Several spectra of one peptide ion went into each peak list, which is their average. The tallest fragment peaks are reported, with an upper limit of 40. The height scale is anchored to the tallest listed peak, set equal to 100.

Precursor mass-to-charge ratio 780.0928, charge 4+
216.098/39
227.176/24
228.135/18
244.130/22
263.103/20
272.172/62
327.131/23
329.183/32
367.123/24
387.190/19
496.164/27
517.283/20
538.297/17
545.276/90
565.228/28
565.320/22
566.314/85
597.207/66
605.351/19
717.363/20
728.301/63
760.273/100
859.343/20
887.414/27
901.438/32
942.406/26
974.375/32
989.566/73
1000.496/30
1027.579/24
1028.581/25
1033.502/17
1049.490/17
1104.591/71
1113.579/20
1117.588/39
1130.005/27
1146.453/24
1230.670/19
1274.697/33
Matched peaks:
m/z 565.23: y4
m/z 728.30: y5 +Y
m/z 942.41: y7 +DV
m/z 244.13: b2 +KD
m/z 545.28: b5 +AMV
m/z 517.28: a5
Best candidate: KDAMVPM[Oxidation]GGLLC[Carbamidomethyl]M[Oxidation]KDDSFFDVYTEC[Carbamidomethyl]R
Confidence in the match: tentative, 55%

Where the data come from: Sample origin: Escherichia coli. Fragmentation | HCD.